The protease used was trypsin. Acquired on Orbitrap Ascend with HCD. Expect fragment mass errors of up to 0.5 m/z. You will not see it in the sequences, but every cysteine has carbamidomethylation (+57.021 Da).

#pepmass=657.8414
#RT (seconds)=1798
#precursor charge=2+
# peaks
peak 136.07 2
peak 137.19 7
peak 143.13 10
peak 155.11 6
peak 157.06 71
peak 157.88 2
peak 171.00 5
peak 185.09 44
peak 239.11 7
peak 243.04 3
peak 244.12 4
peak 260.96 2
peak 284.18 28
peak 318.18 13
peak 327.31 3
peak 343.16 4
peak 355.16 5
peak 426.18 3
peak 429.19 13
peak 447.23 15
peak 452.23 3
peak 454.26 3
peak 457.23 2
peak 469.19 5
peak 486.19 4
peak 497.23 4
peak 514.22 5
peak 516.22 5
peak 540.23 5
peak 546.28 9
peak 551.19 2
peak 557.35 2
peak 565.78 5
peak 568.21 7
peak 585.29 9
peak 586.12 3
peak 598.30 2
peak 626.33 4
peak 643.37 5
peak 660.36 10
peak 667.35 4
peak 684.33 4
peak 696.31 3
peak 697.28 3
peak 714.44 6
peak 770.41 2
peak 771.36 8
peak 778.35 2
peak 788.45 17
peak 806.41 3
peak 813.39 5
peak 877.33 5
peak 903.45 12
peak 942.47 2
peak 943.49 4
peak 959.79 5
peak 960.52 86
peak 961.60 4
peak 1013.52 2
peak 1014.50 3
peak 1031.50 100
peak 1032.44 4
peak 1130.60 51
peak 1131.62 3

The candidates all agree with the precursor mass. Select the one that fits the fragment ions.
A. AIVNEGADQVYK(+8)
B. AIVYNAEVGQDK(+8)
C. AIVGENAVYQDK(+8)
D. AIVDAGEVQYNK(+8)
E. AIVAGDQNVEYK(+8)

Candidate E, AIVAGDQNVEYK(+8). b and y ions with a match: 11 for A, 8 for B, 8 for C, 8 for D and 16 for E.

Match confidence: near certain, 99%
Peak assignments:
136.07  imm(Y)
137.19  y1-H2O
155.11  y1
157.06  a2
185.09  b2
284.18  b3
318.18  y2
327.31  a4
355.16  b4
429.19  y3-H2O
447.23  y3
452.23  y7(2+)
516.22  y9(2+)
546.28  y4
565.78  y10(2+)
643.37  y5-NH3
660.36  y5
770.41  y6-H2O
771.36  y6-NH3
788.45  y6
903.45  y7
942.47  y8-H2O
943.49  y8-NH3
960.52  y8
961.60  y8 13C
1013.52  y9-H2O
1014.50  y9-NH3
1031.50  y9
1032.44  y9 13C
1130.60  y10
1131.62  y10 13C